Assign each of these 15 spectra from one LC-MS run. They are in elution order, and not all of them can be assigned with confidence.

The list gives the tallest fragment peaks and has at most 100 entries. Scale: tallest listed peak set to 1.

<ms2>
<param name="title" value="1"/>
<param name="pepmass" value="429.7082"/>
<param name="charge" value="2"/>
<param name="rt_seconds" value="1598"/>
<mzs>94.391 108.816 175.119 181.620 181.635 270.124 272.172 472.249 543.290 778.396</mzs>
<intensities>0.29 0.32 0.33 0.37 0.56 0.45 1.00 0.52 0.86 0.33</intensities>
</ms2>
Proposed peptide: EWAAEPR
Certainty: 99%
Runners-up: none close
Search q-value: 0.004
Matched peaks:
175.119 → y1
272.172 → y2
472.249 → y4
543.290 → y5

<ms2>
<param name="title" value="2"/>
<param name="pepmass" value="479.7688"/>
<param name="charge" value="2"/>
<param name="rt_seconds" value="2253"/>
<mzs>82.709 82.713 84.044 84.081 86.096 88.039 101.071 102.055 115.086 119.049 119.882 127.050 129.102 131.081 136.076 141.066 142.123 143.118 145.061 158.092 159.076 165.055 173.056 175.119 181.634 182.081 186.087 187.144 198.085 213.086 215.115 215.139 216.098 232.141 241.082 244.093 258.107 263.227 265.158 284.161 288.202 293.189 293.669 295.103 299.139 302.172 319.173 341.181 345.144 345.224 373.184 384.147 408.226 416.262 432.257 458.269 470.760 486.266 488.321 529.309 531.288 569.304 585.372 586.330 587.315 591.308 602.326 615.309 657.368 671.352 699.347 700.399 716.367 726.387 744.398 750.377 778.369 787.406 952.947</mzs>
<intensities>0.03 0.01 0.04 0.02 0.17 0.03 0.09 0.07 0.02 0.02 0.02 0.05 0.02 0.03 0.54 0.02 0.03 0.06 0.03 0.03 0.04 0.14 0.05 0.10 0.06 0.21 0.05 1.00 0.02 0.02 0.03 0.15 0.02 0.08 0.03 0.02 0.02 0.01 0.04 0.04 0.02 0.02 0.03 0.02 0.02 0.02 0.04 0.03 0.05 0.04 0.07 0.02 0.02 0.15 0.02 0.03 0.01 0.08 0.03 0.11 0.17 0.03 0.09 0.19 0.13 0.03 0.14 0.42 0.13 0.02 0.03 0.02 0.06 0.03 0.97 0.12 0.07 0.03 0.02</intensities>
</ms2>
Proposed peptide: TISAGPLGSR
Certainty: 98%
Runners-up: none close
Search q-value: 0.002
Matched peaks:
86.096 → imm(L/I)
127.050 → GS-H2O internal
131.081 → SA-CO internal
141.066 → SA-H2O internal
145.061 → GS internal
158.092 → y1-NH3
159.076 → SA internal
175.119 → y1
187.144 → a2
198.085 → SAG-H2O internal
215.139 → b2
216.098 → SAG internal
265.158 → y5++
284.161 → b3-H2O
293.669 → y6++
302.172 → b3
319.173 → y3
432.257 → y4
470.760 → prec-H2O++
529.309 → y5
569.304 → y6-NH3
586.330 → y6
657.368 → y7
726.387 → y8-H2O
744.398 → y8

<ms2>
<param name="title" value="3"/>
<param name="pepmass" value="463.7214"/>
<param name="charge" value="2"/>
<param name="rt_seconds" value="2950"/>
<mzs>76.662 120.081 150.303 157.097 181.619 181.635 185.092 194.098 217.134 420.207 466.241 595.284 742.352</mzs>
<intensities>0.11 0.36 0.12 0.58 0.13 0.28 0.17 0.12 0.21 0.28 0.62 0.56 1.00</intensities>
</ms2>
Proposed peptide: SPFEFSGR
Certainty: 99%
Runners-up: none close
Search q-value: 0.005
Matched peaks:
120.081 → imm(F)
157.097 → a2
185.092 → b2
420.207 → y7++
466.241 → y4
595.284 → y5
742.352 → y6

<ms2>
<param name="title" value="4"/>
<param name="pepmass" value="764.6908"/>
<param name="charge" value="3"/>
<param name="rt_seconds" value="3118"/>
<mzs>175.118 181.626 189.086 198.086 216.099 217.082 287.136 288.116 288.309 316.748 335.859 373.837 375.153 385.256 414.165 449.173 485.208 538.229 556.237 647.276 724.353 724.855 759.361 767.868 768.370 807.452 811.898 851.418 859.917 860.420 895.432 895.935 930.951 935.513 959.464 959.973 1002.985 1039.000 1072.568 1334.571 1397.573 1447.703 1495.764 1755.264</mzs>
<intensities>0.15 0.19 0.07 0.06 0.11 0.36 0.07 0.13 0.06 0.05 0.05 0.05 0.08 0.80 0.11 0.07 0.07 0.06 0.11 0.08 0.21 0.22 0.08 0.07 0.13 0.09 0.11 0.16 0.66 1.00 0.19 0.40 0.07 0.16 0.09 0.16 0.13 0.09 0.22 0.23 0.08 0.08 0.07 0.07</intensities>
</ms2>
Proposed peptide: TDASGAAPSSPYDHGAGHIDPLR
Certainty: 99%
Runners-up: none close
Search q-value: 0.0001
Matched peaks:
175.118 → y1
189.086 → a2
198.086 → ASG-H2O internal
216.099 → ASG internal
217.082 → b2
287.136 → ASGA internal
288.116 → b3
375.153 → b4
385.256 → y3
414.165 → b5-H2O
485.208 → b6-H2O
556.237 → b7-H2O
724.353 → y13++
724.855 → y13++ isotope
759.361 → y14-NH3++
767.868 → y14++
768.370 → y14++ isotope
807.452 → y7
851.418 → y16-NH3++
859.917 → y16++
860.420 → y16++ isotope
895.432 → y17++
930.951 → y18++
935.513 → y9
959.464 → y19++
959.973 → y19++ isotope
1002.985 → y20++
1072.568 → y10
1447.703 → y13

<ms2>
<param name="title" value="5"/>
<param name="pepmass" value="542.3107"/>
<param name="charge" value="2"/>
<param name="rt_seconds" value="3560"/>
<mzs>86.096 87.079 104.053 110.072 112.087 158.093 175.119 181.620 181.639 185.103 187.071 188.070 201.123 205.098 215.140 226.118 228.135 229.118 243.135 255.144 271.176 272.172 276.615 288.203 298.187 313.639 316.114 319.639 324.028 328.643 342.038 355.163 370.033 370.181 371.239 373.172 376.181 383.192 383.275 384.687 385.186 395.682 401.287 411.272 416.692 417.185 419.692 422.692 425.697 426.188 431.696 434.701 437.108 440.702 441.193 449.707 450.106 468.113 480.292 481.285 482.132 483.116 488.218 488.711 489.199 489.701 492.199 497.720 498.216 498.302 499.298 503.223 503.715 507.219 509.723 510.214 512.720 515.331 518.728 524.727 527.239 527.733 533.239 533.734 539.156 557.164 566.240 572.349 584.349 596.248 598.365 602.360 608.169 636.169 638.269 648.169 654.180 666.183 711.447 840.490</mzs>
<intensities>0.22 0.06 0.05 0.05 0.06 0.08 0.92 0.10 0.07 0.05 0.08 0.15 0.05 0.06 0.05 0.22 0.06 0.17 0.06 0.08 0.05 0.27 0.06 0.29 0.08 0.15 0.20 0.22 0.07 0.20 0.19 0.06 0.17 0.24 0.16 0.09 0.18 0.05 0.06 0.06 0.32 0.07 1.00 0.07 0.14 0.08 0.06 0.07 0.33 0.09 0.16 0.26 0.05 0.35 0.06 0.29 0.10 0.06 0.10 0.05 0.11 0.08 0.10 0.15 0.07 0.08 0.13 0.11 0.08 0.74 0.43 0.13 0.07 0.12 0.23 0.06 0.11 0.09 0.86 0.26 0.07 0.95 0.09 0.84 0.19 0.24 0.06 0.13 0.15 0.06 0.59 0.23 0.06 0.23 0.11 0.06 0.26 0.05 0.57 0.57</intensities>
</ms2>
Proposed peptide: GSVELVQVPR
Certainty: 99%
Runners-up: none close
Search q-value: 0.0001
Matched peaks:
86.096 → imm(L/I)
112.087 → imm(R-NH3)
158.093 → y1-NH3
175.119 → y1
226.118 → b3-H2O
255.144 → y2-NH3
272.172 → y2
355.163 → b4-H2O
371.239 → y3
373.172 → b4
481.285 → y4-H2O
499.298 → y4
598.365 → y5
711.447 → y6
840.490 → y7

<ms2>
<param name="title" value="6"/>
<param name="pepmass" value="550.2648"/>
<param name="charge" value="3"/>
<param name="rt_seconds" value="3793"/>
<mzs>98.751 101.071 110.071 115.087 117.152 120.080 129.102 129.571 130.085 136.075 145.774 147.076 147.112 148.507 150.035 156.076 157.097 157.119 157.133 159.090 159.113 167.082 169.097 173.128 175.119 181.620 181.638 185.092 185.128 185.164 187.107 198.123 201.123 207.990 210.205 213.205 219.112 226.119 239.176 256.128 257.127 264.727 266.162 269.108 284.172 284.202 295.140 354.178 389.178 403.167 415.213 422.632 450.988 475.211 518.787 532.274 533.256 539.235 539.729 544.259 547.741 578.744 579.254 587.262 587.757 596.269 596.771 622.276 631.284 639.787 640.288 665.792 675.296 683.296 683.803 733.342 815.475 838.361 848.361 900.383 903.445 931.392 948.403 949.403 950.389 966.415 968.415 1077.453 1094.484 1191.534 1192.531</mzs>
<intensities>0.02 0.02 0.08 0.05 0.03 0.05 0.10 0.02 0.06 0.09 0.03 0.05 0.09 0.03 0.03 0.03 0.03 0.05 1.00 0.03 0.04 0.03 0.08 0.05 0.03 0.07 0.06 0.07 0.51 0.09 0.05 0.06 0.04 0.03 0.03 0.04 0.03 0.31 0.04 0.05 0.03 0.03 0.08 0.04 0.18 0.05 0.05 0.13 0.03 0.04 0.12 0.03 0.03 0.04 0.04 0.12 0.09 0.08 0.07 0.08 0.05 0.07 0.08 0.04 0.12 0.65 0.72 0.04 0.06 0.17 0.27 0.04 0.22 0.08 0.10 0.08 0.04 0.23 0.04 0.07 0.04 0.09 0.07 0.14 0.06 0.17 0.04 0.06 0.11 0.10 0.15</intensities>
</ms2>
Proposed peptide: ALVSSPQQYMEMHK
Certainty: 99%
Runners-up: none close
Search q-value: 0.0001
Matched peaks:
101.071 → imm(Q)
110.071 → imm(H)
129.102 → y1-H2O
130.085 → y1-NH3
136.075 → imm(Y)
147.112 → y1
157.097 → SP-CO internal
157.133 → a2
159.113 → VS-CO internal
167.082 → SP-H2O internal
169.097 → VS-H2O internal
185.092 → SP internal
185.128 → b2
187.107 → VS internal
198.123 → PQ-CO internal
226.119 → PQ internal
257.127 → QQ internal
266.162 → y2-H2O
269.108 → MH internal
284.172 → y2
284.202 → b3
354.178 → PQQ internal
415.213 → y3
539.235 → y8-NH3++
544.259 → y4
547.741 → y8++
587.262 → y9-H2O++
587.757 → y9-NH3++
596.269 → y9++
596.771 → y9++ isotope
639.787 → y10++
675.296 → y5
683.296 → y11++
683.803 → y11++ isotope
838.361 → y6
948.403 → y7-H2O
949.403 → y7-NH3
966.415 → y7
1077.453 → y8-NH3
1094.484 → y8
1191.534 → y9
1192.531 → y9 isotope

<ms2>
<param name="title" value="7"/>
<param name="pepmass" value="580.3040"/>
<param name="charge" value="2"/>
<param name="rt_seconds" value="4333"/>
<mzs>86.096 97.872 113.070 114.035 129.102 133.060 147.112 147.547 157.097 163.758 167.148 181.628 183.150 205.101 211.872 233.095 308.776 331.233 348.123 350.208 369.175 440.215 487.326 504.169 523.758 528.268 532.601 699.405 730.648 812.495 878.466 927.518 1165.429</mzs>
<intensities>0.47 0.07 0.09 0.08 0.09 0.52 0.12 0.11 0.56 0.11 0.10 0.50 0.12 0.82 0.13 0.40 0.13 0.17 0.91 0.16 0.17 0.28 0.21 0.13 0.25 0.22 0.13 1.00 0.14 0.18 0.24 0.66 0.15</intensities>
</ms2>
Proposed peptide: TMDIPDGVAIK
Certainty: 99%
Runners-up: none close
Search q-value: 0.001
Matched peaks:
86.096 → imm(L/I)
129.102 → y1-H2O
147.112 → y1
157.097 → GV internal
205.101 → a2
233.095 → b2
331.233 → y3
348.123 → b3
350.208 → y7++
369.175 → PDGV internal
440.215 → PDGVA internal
487.326 → y5
699.405 → y7
812.495 → y8
927.518 → y9

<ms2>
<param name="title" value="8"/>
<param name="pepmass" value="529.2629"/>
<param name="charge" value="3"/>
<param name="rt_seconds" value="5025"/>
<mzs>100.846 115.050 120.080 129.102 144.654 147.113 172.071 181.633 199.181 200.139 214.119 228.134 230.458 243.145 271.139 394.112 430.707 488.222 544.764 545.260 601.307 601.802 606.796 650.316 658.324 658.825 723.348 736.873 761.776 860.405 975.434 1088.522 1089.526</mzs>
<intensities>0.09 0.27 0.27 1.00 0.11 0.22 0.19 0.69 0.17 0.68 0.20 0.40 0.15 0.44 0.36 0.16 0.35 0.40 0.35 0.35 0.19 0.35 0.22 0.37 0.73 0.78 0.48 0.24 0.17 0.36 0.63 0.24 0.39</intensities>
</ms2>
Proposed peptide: GGGVNLIDHFN(-17.03)GQFK
Certainty: 55%
Runners-up: GGGVNLIDHFNGQ(-17.03)FK 15%
The peaks do not settle the modification site.
Matched peaks (best match):
115.050 → b2
120.080 → imm(F)
129.102 → y1-H2O
147.113 → y1
172.071 → b3
200.139 → NL-CO internal
214.119 → VN internal
228.134 → NL internal
243.145 → a4
271.139 → b4
430.707 → y7++
488.222 → y8++
544.764 → y9++
545.260 → b11-H2O++
601.307 → y10++
658.324 → y11++
658.825 → y11++ isotope
723.348 → y6
860.405 → y7
975.434 → y8
1088.522 → y9
1089.526 → b11-H2O

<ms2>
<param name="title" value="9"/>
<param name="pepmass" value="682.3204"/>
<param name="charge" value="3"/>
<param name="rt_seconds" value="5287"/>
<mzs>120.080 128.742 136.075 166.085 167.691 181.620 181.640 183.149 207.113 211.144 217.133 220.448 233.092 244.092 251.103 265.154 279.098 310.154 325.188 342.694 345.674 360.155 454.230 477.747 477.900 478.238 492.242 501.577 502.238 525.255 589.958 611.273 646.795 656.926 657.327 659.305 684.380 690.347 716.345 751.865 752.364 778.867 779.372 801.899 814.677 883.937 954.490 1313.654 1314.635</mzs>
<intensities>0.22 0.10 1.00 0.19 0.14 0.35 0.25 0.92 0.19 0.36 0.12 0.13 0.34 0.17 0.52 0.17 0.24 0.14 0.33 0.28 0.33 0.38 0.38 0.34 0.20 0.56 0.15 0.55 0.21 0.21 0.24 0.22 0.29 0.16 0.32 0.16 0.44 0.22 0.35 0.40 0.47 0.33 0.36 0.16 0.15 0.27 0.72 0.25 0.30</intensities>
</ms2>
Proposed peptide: YDPINEPFDPNRHNAVF
Certainty: 90%
Runners-up: none close
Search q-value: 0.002
Matched peaks:
120.080 → imm(F)
136.075 → imm(Y)
166.085 → y1
251.103 → a2
265.154 → y2
279.098 → b2
325.188 → PIN internal
360.155 → PFD internal
454.230 → PINE internal
477.747 → y8++
657.327 → y11++
690.347 → PNRHNA internal
778.867 → y13++
779.372 → y13++ isotope
883.937 → y15++
954.490 → y8
1313.654 → y11

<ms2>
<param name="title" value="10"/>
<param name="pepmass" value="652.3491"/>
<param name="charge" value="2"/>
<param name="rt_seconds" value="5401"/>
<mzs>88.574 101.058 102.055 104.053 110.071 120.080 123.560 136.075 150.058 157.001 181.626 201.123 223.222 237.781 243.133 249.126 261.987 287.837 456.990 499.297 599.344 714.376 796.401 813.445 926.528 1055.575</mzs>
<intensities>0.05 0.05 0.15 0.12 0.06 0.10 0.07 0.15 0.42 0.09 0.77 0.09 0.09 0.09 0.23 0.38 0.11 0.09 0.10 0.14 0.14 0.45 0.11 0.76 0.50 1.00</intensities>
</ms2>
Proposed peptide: KLNTAADVLEVM
Certainty: 99%
Runners-up: none close
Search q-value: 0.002
Matched peaks:
102.055 → imm(E)
104.053 → imm(M)
150.058 → y1
243.133 → LE internal
249.126 → y2
599.344 → b6
714.376 → b7
813.445 → b8
926.528 → b9
1055.575 → b10

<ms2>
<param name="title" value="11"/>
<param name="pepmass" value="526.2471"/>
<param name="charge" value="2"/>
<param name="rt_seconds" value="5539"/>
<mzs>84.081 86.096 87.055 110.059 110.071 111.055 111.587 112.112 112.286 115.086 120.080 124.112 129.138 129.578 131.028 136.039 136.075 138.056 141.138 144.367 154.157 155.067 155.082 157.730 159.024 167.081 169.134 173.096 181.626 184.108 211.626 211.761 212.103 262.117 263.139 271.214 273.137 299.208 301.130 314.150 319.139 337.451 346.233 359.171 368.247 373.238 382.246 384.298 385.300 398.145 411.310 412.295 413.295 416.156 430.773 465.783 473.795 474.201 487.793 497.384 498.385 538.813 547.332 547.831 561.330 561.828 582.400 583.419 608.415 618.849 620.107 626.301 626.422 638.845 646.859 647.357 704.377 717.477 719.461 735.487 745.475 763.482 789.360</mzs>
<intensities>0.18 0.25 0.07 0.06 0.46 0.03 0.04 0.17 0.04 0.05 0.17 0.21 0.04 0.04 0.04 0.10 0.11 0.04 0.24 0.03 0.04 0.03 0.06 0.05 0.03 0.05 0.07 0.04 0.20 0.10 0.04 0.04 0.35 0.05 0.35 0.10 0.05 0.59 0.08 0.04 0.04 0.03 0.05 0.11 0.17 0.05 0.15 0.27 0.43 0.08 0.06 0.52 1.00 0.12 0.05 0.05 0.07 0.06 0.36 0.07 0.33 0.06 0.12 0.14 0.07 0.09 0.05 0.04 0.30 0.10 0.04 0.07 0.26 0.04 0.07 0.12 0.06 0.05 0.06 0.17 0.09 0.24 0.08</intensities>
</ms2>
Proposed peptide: unidentified

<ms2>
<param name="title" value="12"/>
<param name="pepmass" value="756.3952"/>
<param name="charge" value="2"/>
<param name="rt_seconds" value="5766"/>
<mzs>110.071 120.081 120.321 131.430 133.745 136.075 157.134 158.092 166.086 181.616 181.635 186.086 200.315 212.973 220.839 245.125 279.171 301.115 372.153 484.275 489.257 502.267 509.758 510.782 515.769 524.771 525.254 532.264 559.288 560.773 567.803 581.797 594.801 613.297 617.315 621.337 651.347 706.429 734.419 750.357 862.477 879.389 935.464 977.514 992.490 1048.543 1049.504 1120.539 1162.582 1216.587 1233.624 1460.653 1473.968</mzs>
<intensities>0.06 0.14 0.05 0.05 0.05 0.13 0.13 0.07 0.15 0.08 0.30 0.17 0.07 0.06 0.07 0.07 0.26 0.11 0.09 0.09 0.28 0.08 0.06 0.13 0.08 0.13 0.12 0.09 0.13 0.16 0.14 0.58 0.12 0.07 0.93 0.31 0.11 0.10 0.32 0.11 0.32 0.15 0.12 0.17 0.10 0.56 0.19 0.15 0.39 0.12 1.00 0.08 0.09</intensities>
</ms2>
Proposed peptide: LGLAEHIQDANAIF
Certainty: 99%
Runners-up: none close
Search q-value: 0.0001
Matched peaks:
110.071 → imm(H)
120.081 → imm(F)
158.092 → AN-CO internal
166.086 → y1
186.086 → AN internal
279.171 → y2
301.115 → DAN internal
372.153 → DANA internal
484.275 → b5
489.257 → b9++
515.769 → b10-H2O++
524.771 → b10++
581.797 → b11++
617.315 → b12++
621.337 → b6
706.429 → a7
734.419 → b7
862.477 → b8
977.514 → b9
1048.543 → b10
1162.582 → b11
1216.587 → b12-NH3
1233.624 → b12

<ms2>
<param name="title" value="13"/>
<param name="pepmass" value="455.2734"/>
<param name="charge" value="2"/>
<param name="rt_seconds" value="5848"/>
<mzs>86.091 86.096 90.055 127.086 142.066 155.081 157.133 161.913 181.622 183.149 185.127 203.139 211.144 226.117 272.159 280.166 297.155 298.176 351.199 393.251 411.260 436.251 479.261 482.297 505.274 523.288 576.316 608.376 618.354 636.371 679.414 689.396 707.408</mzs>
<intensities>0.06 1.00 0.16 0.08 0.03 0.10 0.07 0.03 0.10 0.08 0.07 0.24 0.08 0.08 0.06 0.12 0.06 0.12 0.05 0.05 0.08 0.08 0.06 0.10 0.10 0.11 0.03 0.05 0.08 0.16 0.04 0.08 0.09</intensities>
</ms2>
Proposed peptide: GPAPLSLALA
Certainty: 99%
Runners-up: none close
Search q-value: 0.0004
Matched peaks:
86.096 → imm(L/I)
90.055 → y1
127.086 → a2
155.081 → b2
183.149 → PL-CO internal
185.127 → y2-H2O
203.139 → y2
211.144 → PL internal
226.117 → b3
272.159 → SLA internal
280.166 → PLS-H2O internal
298.176 → PLS internal
411.260 → PLSL internal
436.251 → b5
482.297 → PLSLA internal
505.274 → b6-H2O
523.288 → b6
608.376 → a7
618.354 → b7-H2O
636.371 → b7
679.414 → a8
689.396 → b8-H2O
707.408 → b8

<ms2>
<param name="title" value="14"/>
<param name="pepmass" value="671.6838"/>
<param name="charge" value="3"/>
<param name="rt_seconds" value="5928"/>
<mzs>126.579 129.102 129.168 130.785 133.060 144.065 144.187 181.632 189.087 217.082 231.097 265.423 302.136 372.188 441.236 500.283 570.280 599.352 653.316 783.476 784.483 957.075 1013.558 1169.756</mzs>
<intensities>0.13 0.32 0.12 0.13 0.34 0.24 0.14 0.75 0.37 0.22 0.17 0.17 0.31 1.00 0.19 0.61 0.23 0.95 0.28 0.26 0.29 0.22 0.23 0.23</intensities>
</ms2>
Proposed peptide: DTPLTEETITEAIVKPAAN
Certainty: 90%
Runners-up: none close
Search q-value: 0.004
Matched peaks:
133.060 → y1
189.087 → a2
217.082 → b2
231.097 → TE internal
302.136 → TEA internal
372.188 → y4
441.236 → PLTE internal
500.283 → y5
570.280 → PLTEE internal
599.352 → y6
783.476 → y8
1013.558 → y10

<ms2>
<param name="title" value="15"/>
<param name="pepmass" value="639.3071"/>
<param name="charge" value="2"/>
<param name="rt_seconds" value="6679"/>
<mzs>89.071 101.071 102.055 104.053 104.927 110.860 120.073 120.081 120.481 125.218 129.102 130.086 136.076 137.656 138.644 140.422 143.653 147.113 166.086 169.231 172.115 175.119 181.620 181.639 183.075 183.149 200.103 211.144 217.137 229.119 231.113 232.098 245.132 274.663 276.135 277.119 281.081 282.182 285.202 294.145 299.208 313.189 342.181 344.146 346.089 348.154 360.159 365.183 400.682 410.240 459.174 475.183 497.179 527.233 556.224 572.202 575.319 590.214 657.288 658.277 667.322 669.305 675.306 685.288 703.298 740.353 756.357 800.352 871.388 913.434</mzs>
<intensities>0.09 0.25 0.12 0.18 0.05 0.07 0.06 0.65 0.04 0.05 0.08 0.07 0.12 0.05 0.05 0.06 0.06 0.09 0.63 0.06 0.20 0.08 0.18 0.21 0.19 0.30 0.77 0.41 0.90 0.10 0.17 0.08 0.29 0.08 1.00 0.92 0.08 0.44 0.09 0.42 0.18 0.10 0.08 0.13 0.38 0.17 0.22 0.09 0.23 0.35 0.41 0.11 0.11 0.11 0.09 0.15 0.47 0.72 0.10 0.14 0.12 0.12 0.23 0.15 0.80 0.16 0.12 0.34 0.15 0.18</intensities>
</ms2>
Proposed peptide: MIDDDLPLAQF
Certainty: 99%
Runners-up: none close
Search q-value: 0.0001
Matched peaks:
101.071 → imm(Q)
104.053 → imm(M)
120.081 → imm(F)
166.086 → y1
183.149 → LP-CO internal
200.103 → AQ internal
211.144 → LP internal
217.137 → a2
229.119 → ID internal
245.132 → b2
276.135 → y2-H2O
277.119 → y2-NH3
282.182 → PLA internal
294.145 → y2
313.189 → LAQ internal
344.146 → IDD internal
346.089 → DDD internal
348.154 → y3-NH3
360.159 → b3
365.183 → y3
410.240 → PLAQ internal
459.174 → IDDD internal
475.183 → b4
572.202 → b5-H2O
575.319 → y5
590.214 → b5
675.306 → a6
685.288 → b6-H2O
703.298 → b6
800.352 → b7
913.434 → b8

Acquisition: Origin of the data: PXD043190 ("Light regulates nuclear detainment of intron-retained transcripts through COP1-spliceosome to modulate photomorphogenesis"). The sample analysed here came from Arabidopsis thaliana. The study asks how light and the E3 ligase COP1 control intron retention and nuclear detainment of intron-retained transcripts through the spliceosome during Arabidopsis seedling photomorphogenesis. For this proteomics part, tagged dominant cop1-6 suppressor proteins (DCS1–DCS6) were immunoprecipitated from overexpression lines, and co-purified proteins were identified to define the DCS interactomes and their links to the spliceosome. Sample details: genotype: DCS1 overexpression (YFP tag); treatment: immunoprecipitation bait DCS1 (YFP tag). The sample was digested using trypsin. Instrument = Orbitrap Fusion; fragmentation = HCD.